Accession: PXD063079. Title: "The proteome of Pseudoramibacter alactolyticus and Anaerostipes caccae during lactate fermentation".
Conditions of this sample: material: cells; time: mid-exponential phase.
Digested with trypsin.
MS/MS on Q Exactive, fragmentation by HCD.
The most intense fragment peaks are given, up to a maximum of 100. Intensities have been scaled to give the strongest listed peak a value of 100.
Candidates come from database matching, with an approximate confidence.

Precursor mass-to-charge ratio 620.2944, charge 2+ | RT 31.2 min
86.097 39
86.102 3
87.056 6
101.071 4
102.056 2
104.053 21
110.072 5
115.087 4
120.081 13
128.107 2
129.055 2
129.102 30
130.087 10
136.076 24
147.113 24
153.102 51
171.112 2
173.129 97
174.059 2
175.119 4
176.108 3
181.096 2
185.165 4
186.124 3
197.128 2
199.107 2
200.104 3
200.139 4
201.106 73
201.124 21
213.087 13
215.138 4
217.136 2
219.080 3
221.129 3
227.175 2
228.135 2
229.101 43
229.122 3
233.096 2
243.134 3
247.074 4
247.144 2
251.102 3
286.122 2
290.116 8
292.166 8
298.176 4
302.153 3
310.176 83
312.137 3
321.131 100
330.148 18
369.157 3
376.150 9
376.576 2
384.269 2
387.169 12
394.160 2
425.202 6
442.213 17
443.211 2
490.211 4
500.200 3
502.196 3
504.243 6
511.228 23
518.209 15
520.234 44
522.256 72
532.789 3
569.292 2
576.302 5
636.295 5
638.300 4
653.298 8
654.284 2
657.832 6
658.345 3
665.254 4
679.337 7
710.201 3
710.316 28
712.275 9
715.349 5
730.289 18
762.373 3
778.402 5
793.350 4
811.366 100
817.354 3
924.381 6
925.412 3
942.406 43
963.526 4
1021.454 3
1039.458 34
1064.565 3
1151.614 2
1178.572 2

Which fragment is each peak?
m/z 147.113: y1
m/z 310.176: y2
m/z 425.202: y3
m/z 522.256: y4
m/z 653.298: y5
m/z 710.316: y6
m/z 811.366: y7
m/z 942.406: y8
m/z 1039.458: y9
m/z 520.234: y9 2+
m/z 201.124: b2
m/z 298.176: b3
m/z 129.102: y1-H2O
m/z 130.087: y1-NH3
m/z 292.166: y2-H2O
m/z 504.243: y4-H2O
m/z 793.350: y7-H2O
m/z 1021.454: y9-H2O
m/z 511.228: y9-H2O 2+
m/z 173.129: a2
m/z 201.106: internal-PM-CO
m/z 213.087: internal-PD
m/z 229.101: internal-PM
m/z 233.096: internal-MT
m/z 286.122: internal-GMP
m/z 290.116: internal-MTG
m/z 312.137: internal-PMT-H2O
m/z 330.148: internal-PMT
m/z 376.150: internal-PDY
m/z 387.169: internal-PMTG
m/z 518.209: internal-PMTGM
m/z 86.097: Imm-L/I
m/z 104.053: Imm-M
m/z 136.076: Imm-Y

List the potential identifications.
SLPMTGMPDYK [0.99]

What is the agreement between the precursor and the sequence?
Against the calculated m/z of 620.2910, the error is +5.4 ppm.

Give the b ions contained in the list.
b2 and b3.

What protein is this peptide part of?
Pyruvate:ferredoxin oxidoreductase (nifJ, B0MBA7, Anaerostipes caccae), residues 726 to 736.

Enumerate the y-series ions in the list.
y1, y2, y3, y4, y5, y6, y7, y8 and y9.